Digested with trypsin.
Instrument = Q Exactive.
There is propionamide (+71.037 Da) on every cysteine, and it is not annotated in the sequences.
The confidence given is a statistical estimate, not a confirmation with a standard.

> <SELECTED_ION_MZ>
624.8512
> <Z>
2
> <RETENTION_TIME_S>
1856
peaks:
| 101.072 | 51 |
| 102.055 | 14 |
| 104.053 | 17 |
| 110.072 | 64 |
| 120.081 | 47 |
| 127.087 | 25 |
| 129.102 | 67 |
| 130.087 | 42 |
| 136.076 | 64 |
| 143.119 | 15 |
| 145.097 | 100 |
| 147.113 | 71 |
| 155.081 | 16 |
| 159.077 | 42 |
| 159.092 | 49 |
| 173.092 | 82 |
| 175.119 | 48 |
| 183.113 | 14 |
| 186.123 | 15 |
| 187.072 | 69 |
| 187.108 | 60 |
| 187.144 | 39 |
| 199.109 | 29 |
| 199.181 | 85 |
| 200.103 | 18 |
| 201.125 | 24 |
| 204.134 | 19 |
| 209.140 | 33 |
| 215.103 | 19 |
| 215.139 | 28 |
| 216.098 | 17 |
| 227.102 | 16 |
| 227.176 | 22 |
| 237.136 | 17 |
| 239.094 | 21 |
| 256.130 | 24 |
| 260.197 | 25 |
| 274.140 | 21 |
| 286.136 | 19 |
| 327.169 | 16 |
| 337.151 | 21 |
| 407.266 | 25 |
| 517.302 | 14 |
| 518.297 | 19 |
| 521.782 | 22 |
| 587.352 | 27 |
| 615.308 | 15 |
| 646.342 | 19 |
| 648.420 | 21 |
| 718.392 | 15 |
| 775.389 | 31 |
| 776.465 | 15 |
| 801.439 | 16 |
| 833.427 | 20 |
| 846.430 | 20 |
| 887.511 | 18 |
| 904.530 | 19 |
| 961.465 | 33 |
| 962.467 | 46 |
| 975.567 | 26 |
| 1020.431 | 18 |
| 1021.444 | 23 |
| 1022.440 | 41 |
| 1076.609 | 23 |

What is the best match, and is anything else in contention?
TATAQQLQFIK [99%]

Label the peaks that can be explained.
- a2, 145.097
- b2, 173.092
- y1, 147.113
- y1-H2O, 129.102
- Q immonium, 101.072
- F immonium, 120.081
- y1-NH3, 130.087
- y8, 975.567
- y3, 407.266
- y2, 260.197
- b3-H2O, 256.130
- y9, 1076.609
- b3, 274.140
- y7, 904.530
- y4-NH3, 518.297
- b4-H2O, 327.169
- b2-H2O, 155.081
- y6, 776.465

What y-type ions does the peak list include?
y1, y2, y3, y6, y7, y8 and y9.

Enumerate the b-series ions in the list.
b2 and b3.

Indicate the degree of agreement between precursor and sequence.
The calculated value is m/z 624.8510, and the resulting error is +0.4 ppm.